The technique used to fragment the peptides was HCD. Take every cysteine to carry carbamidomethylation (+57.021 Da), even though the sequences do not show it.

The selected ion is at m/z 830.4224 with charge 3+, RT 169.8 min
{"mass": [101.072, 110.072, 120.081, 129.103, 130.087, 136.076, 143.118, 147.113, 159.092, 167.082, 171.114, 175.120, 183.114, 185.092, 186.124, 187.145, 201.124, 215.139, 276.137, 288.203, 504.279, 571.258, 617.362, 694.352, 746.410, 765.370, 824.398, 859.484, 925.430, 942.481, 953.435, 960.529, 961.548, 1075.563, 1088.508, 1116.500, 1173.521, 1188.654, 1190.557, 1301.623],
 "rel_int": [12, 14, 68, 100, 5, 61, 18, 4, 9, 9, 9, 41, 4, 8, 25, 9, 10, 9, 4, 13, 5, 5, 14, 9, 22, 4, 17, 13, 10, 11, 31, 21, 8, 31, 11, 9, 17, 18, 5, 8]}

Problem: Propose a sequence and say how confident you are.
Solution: LRDYFEEYGKIDTIEIITDR, secure, 99%

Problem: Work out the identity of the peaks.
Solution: immonium F = 120.081, immonium Y = 136.076, y1 = 175.120, y9 = 1075.563, b7 = 953.435, int GK = 186.124, y6 = 746.410, y8 = 960.529, y10 = 1188.654, b6 = 824.398, b9 = 1173.521, y5 = 617.362, y7 = 859.484, a8 = 1088.508, int TI-28 = 187.145, int TI = 215.139, b8 = 1116.500, b10 = 1301.623, y4 = 504.279, b12^2 = 765.370

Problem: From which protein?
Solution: Heterogeneous nuclear ribonucleoproteins A2/B1 (HNRNPA2B1, P22626), residues 128 to 147.

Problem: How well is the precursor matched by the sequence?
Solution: Theoretical m/z 830.4235; mass error -1.3 ppm.

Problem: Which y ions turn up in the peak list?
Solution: y1, y4, y5, y6, y7, y8, y9 and y10.